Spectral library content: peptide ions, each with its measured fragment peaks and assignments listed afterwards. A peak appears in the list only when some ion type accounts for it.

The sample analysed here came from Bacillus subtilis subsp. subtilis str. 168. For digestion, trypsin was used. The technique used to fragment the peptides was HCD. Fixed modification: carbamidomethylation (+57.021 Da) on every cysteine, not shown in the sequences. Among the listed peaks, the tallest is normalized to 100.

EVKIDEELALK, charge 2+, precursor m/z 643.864
- MZ: 102.055; i: 7; id: a1
- MZ: 129.102; i: 100; id: y1-H2O
- MZ: 130.086; i: 11; id: y1-NH3
- MZ: 147.112; i: 16; id: y1
- MZ: 201.122; i: 19; id: a2
- MZ: 211.107; i: 3; id: b2-H2O
- MZ: 229.116; i: 5; id: b2
- MZ: 242.185; i: 3; id: y2-H2O
- MZ: 260.195; i: 8; id: y2
- MZ: 331.232; i: 6; id: y3
- MZ: 339.201; i: 3; id: b3-H2O
- MZ: 357.211; i: 3; id: b3
- MZ: 374.117; i: 4; id: internal DEE
- MZ: 444.315; i: 3; id: y4
- MZ: 452.285; i: 7; id: b4-H2O
- MZ: 487.199; i: 5; id: internal IDEE
- MZ: 529.805; i: 9; id: y9^2
- MZ: 634.857; i: 10; id: precursor-H2O^2
- MZ: 702.401; i: 5; id: y6
- MZ: 799.413; i: 4; id: y7-H2O
- MZ: 817.427; i: 19; id: y7
- MZ: 843.405; i: 4; id: b7
- MZ: 912.495; i: 3; id: y8-H2O
- MZ: 930.509; i: 16; id: y8
- MZ: 1058.611; i: 6; id: y9
ID confidence: 99%

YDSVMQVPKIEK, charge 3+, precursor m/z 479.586
- MZ: 101.071; i: 4; id: imm. Q
- MZ: 102.055; i: 4; id: imm. E
- MZ: 104.053; i: 12; id: imm. M
- MZ: 129.102; i: 37; id: y1-H2O
- MZ: 130.086; i: 8; id: y1-NH3
- MZ: 136.075; i: 100; id: imm. Y
- MZ: 147.112; i: 11; id: y1
- MZ: 159.112; i: 18; id: internal SV-CO
- MZ: 187.107; i: 8; id: internal SV
- MZ: 197.128; i: 3; id: internal VP
- MZ: 203.065; i: 5; id: internal DS
- MZ: 226.154; i: 16; id: internal PK
- MZ: 251.101; i: 13; id: a2
- MZ: 258.144; i: 5; id: y2-H2O
- MZ: 260.105; i: 15; id: internal MQ
- MZ: 276.154; i: 5; id: y2
- MZ: 279.096; i: 10; id: b2
- MZ: 284.123; i: 11; id: internal DSV-H2O
- MZ: 302.133; i: 6; id: internal DSV
- MZ: 325.222; i: 3; id: internal VPK
- MZ: 339.238; i: 8; id: internal PKI
- MZ: 348.117; i: 3; id: b3-H2O
- MZ: 359.171; i: 4; id: internal VMQ
- MZ: 366.128; i: 3; id: b3
- MZ: 389.237; i: 7; id: y3
- MZ: 438.305; i: 3; id: internal VPKI
- MZ: 468.279; i: 6; id: internal PKIE
- MZ: 486.780; i: 4; id: y8^2
- MZ: 517.331; i: 3; id: y4
- MZ: 596.376; i: 4; id: y5-H2O
- MZ: 614.384; i: 44; id: y5
- MZ: 713.451; i: 11; id: y6
- MZ: 824.484; i: 6; id: y7-NH3
- MZ: 841.510; i: 7; id: y7
- MZ: 972.547; i: 12; id: y8
ID confidence: 99%

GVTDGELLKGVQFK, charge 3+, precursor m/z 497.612
- MZ: 101.071; i: 6; id: imm. Q
- MZ: 102.055; i: 8; id: imm. E
- MZ: 120.080; i: 41; id: imm. F
- MZ: 129.102; i: 100; id: a2
- MZ: 130.086; i: 9; id: y1-NH3
- MZ: 147.112; i: 13; id: y1
- MZ: 157.096; i: 18; id: b2
- MZ: 159.076; i: 4; id: internal GE-CO
- MZ: 173.055; i: 4; id: internal DG
- MZ: 187.070; i: 6; id: internal GE
- MZ: 189.086; i: 5; id: internal TD-CO
- MZ: 199.179; i: 14; id: internal LL-CO
- MZ: 201.122; i: 6; id: internal VT
- MZ: 217.081; i: 12; id: internal TD
- MZ: 227.174; i: 3; id: internal LL
- MZ: 274.101; i: 6; id: internal TDG
- MZ: 285.154; i: 3; id: internal GVQ
- MZ: 294.180; i: 9; id: y2
- MZ: 300.154; i: 8; id: internal GEL
- MZ: 302.097; i: 7; id: internal DGE
- MZ: 403.145; i: 6; id: internal TDGE
- MZ: 404.225; i: 4; id: y3-H2O
- MZ: 405.209; i: 5; id: y3-NH3
- MZ: 415.182; i: 3; id: internal DGEL
- MZ: 559.828; i: 7; id: y10^2
- MZ: 578.328; i: 14; id: y5
- MZ: 617.343; i: 3; id: y11^2
- MZ: 667.867; i: 5; id: y12^2
- MZ: 668.366; i: 5; id: y12^2 iso1
- MZ: 706.422; i: 12; id: y6
- MZ: 819.505; i: 11; id: y7
- MZ: 932.586; i: 6; id: y8
ID confidence: 99%

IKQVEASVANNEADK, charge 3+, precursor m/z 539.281
- MZ: 101.071; i: 13; id: imm. Q
- MZ: 102.055; i: 17; id: imm. E
- MZ: 129.102; i: 66; id: y1-H2O
- MZ: 130.086; i: 12; id: y1-NH3
- MZ: 147.113; i: 18; id: y1
- MZ: 159.112; i: 19; id: internal SV-CO
- MZ: 186.087; i: 12; id: internal AN
- MZ: 187.107; i: 6; id: internal SV
- MZ: 200.138; i: 7; id: internal QV-CO
- MZ: 228.134; i: 8; id: internal QV
- MZ: 229.093; i: 10; id: internal NN
- MZ: 242.186; i: 10; id: b2
- MZ: 244.092; i: 11; id: internal NE
- MZ: 244.129; i: 5; id: y2-H2O
- MZ: 262.139; i: 25; id: y2
- MZ: 315.128; i: 7; id: internal NEA
- MZ: 333.175; i: 31; id: y3
- MZ: 357.174; i: 8; id: internal QVE
- MZ: 358.135; i: 11; id: internal NNE
- MZ: 370.244; i: 11; id: b3
- MZ: 428.212; i: 5; id: internal QVEA
- MZ: 429.171; i: 10; id: internal ANNE
- MZ: 444.207; i: 13; id: y4-H2O
- MZ: 462.220; i: 11; id: y4
- MZ: 469.312; i: 7; id: b4
- MZ: 485.269; i: 5; id: internal KQVE
- MZ: 559.237; i: 8; id: y5-NH3
- MZ: 576.261; i: 27; id: y5
- MZ: 598.352; i: 8; id: b5
- MZ: 669.390; i: 10; id: b6
- MZ: 673.274; i: 15; id: y6-NH3
- MZ: 690.305; i: 55; id: y6
- MZ: 738.417; i: 22; id: b7-H2O
- MZ: 744.314; i: 14; id: y7-NH3
- MZ: 756.421; i: 26; id: b7
- MZ: 761.339; i: 100; id: y7
- MZ: 855.483; i: 5; id: b8
- MZ: 860.410; i: 14; id: y8
- MZ: 947.437; i: 10; id: y9
ID confidence: 99%

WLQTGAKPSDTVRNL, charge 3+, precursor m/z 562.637
- MZ: 101.071; i: 8; id: imm. Q
- MZ: 159.077; i: 4; id: internal TG
- MZ: 159.091; i: 49; id: imm. W
- MZ: 185.091; i: 5; id: internal PS
- MZ: 201.122; i: 4; id: internal TV
- MZ: 212.101; i: 4; id: internal QT-H2O
- MZ: 229.117; i: 5; id: y2-NH3
- MZ: 230.113; i: 7; id: internal QT
- MZ: 242.149; i: 5; id: internal LQ
- MZ: 272.174; i: 38; id: a2
- MZ: 300.171; i: 8; id: b2
- MZ: 316.147; i: 4; id: internal DTV
- MZ: 358.170; i: 3; id: internal QTGA
- MZ: 402.244; i: 5; id: y3
- MZ: 451.237; i: 5; id: y8^2
- MZ: 501.310; i: 4; id: y4
- MZ: 515.284; i: 4; id: y9^2
- MZ: 602.359; i: 20; id: y5
- MZ: 629.839; i: 9; id: y12^2
- MZ: 684.861; i: 8; id: y13-H2O^2
- MZ: 685.353; i: 12; id: y13-NH3^2
- MZ: 693.868; i: 8; id: y13^2
- MZ: 717.389; i: 8; id: y6
- MZ: 750.410; i: 5; id: y14^2
- MZ: 804.413; i: 13; id: y7
- MZ: 883.456; i: 4; id: y8-H2O
- MZ: 884.451; i: 5; id: y8-NH3
- MZ: 901.469; i: 100; id: y8
- MZ: 1029.563; i: 7; id: y9
- MZ: 1157.628; i: 7; id: y11
- MZ: 1258.661; i: 5; id: y12
ID confidence: 99%